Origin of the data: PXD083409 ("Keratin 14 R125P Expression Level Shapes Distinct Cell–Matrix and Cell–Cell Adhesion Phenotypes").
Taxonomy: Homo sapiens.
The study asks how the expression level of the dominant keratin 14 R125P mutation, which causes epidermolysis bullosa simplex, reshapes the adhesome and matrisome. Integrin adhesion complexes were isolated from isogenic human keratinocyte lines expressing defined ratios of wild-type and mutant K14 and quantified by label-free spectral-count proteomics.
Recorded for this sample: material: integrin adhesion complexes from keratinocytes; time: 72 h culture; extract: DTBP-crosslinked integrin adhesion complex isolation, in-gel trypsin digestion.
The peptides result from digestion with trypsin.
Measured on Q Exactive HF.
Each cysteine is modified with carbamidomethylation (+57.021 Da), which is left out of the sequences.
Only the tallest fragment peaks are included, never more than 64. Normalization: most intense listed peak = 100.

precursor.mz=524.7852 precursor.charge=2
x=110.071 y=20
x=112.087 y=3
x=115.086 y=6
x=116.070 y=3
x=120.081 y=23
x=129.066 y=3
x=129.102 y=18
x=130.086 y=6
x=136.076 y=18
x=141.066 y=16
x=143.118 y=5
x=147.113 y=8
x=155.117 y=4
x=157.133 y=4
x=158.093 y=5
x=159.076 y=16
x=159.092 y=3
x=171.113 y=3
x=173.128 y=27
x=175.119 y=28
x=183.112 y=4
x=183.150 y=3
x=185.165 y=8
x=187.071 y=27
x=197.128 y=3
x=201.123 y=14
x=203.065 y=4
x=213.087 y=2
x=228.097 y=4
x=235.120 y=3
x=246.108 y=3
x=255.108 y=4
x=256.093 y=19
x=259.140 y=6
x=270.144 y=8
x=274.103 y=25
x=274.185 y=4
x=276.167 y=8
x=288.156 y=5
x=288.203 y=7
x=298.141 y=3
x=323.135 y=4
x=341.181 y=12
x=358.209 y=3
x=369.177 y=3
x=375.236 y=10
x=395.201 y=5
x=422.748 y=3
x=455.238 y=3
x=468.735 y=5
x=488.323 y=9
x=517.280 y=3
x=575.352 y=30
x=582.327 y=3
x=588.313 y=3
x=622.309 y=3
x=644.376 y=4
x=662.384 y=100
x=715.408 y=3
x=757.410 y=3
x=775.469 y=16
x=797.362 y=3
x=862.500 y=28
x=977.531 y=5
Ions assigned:
m/z 175.119: y1 +R
m/z 276.167: y2 +T
m/z 375.236: y3 +V
m/z 488.323: y4 +L
m/z 575.352: y5 +S
m/z 662.384: y6 +S
m/z 775.469: y7 +L
m/z 862.500: y8 +S
m/z 977.531: y9 +D
m/z 187.071: b2 +AD
m/z 274.103: b3 +S
m/z 158.093: y1-NH3
m/z 259.140: y2-NH3
m/z 358.209: y3-NH3
m/z 644.376: y6-H2O
m/z 422.748: y8-H2O²⁺
m/z 256.093: b3-H2O
m/z 369.177: b4-H2O
m/z 159.076: a2
m/z 246.108: a3
m/z 173.128: internal-SL-CO
m/z 183.112: internal-SL-H2O
m/z 201.123: internal-SL
m/z 203.065: internal-DS
m/z 270.144: internal-SLS-H2O
m/z 288.156: internal-SLS
m/z 112.087: Imm-R-NH3
Candidate peptides:
  ADSLSSLVTR - near certain
Mods: none
Chemical formula: C43H77N13O17
Calculated mass: 1047.5560 Da
Bonds covered: 9 of 9
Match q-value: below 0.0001
Taxon: Homo sapiens
Residues whose order the peaks leave open: none